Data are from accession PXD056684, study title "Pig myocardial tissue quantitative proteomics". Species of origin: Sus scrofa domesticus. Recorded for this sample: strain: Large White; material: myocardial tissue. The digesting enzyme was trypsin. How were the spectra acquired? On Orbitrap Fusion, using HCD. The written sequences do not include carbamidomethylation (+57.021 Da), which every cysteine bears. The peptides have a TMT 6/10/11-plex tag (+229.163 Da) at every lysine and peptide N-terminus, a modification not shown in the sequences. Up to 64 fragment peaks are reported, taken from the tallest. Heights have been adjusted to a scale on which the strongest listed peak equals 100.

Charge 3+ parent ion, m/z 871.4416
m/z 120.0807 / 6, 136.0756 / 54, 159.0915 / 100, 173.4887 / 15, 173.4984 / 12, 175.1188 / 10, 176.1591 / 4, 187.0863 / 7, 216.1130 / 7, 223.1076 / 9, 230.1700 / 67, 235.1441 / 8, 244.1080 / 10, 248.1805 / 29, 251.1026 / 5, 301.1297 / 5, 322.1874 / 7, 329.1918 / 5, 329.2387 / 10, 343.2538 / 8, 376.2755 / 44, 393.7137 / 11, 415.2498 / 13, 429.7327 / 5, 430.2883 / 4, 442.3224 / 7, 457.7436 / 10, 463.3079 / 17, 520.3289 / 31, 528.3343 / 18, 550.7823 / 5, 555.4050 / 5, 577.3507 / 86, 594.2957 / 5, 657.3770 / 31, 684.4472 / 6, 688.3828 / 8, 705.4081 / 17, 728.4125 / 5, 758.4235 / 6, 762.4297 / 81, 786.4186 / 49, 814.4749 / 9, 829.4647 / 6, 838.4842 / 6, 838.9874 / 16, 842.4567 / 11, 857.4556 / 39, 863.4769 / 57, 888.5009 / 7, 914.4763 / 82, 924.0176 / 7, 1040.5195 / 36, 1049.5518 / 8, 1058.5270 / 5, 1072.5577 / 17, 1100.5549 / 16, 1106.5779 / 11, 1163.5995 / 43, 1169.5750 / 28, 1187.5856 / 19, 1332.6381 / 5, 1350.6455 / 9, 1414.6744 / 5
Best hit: GQIEEAGWSYVGGWTGQGGSK [confident, 99%]
Modified residues: only the fixed ones
Intensity explained: 78%
Bonds covered: 19 of 20
Precursor neutral mass: 2611.303 Da
Order taken from the database: G1-Q2
Fragment matches: 136.0756 imm(Y); 159.0915 imm(W); 216.1130 int(GW-28); 223.1076 int(SY-28); 230.1700 intact tag; 244.1080 int(GW); 251.1026 int(SY); 301.1297 int(GGW); 376.2755 y1; 415.2498 b2; 463.3079 y2; 520.3289 y3; 528.3343 b3; 577.3507 y4; 657.3770 b4; 688.3828 y5-17; 705.4081 y5; 758.4235 a5; 762.4297 y6; 786.4186 b5; 829.4647 a6; 857.4556 b6; 863.4769 y7; 914.4763 b7; 1049.5518 y8; 1072.5577 a8; 1100.5549 b8; 1106.5779 y9; 1163.5995 y10; 1169.5750 b9-18; 1187.5856 b9; 1332.6381 b10-18; 1350.6455 b10